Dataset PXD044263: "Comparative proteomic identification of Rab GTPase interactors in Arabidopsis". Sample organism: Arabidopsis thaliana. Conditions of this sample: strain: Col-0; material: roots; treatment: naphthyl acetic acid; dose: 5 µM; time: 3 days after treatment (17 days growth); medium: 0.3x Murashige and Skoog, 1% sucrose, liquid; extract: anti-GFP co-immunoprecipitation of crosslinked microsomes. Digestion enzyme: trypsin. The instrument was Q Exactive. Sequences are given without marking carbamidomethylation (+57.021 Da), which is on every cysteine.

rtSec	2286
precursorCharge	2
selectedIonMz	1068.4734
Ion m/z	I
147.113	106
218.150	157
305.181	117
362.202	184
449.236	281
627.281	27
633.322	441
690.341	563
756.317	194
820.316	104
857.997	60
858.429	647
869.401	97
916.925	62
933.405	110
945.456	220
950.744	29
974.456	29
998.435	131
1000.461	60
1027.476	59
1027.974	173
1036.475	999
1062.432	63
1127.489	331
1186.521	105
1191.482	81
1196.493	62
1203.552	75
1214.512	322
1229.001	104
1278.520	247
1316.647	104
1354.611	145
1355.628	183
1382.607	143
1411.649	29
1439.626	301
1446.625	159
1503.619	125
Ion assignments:
  147.113 y1
  218.150 y2
  305.181 y3
  362.202 y4
  449.236 y5
  633.322 y7
  690.341 y8
  858.429 y10
  945.456 y11
  1203.552 y13
  1316.647 y14
  820.316 b6
  933.405 b7
  1062.432 b8
  1191.482 b9
  1278.520 b10
  1446.625 b12
  1503.619 b13
  1186.521 y13-17
  756.317 b6-64
  869.401 b7-64
  1127.489 b9-64
  1214.512 b10-64
  1382.607 b12-64
  1439.626 b13-64
  1036.475 parent-64^2
Proposed sequence: [+42.0106]-M[+15.9949]DRTEEIEESPAGPSSGSAK 0.99
Modified residues: acetylation on the N-terminus and oxidation on M1
Chemical formula: C85H138N24O38S
Error: -0.1 ppm
Precursor neutral mass: 2134.932 Da
Residues the ladder does not order: M1-E6, P11-A12, P14-S15